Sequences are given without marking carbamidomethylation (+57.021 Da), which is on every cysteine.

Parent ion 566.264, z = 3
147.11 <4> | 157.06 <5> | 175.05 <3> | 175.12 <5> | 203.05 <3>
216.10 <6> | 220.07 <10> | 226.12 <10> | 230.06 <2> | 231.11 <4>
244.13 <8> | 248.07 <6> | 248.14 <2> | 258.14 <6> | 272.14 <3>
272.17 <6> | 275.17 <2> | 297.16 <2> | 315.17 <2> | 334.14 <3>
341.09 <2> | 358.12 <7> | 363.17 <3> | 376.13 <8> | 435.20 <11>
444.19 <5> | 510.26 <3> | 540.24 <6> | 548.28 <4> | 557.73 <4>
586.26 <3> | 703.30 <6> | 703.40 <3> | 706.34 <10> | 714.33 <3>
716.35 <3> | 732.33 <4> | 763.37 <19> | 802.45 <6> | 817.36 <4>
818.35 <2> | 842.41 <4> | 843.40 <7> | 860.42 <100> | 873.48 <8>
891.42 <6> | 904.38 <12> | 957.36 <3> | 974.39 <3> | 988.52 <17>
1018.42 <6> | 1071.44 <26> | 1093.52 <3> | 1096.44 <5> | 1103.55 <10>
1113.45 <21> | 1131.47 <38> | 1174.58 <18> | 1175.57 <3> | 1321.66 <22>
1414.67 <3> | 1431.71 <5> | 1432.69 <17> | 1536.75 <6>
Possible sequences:
1) CSQFADKPGGTLCQK 0.99
Molecular formula: C70H113N21O24S2 | Theoretical neutral mass: 1695.7709 Da | Share of listed intensity explained: 67%
Fragment assignments: 860.42 is y8+, 1131.47 is b11-H2O+, 1321.66 is y12+, 763.37 is y7+, 1174.58 is y11+, 988.52 is y9+, 1432.69 is y13-NH3+, 435.20 is y3+, 220.07 is a2+, 1103.55 is y10+, 706.34 is y6+, 376.13 is b3+, 244.13 is internal DK, 843.40 is y8-NH3+, 358.12 is b3-H2O+, 703.30 is b13-NH3++, 248.07 is b2+, 216.10 is internal SQ, 1536.75 is y14+, 258.14 is y2-NH3+, 1431.71 is y13-H2O+, 147.11 is y1+, 842.41 is y8-H2O+, 548.28 is y4+, 716.35 is y13-H2O++, 586.26 is internal PGGTLC, 363.17 is internal SQF, 974.39 is b9-NH3+, 334.14 is internal FAD, 275.17 is y2+, 230.06 is b2-H2O+
Probably mixed in: LNSNYYSDR (2+, m/z 566.26): 175.12 is y1+, 315.17 is b3+, 540.24 is y4+, 904.38 is y7+, 1018.42 is y8+

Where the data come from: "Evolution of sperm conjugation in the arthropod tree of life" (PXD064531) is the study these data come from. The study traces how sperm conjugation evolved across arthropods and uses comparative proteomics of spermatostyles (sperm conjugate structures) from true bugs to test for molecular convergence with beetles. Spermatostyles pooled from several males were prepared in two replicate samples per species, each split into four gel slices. Experimental condition: organism: Cuerna striata; material: spermatostyles (pooled from several males); extract: SDS-PAGE gel slice, in-gel tryptic digest; fraction: gel slice 4. Proteins were subjected to digestion with trypsin. Spectra from Orbitrap Fusion Lumos.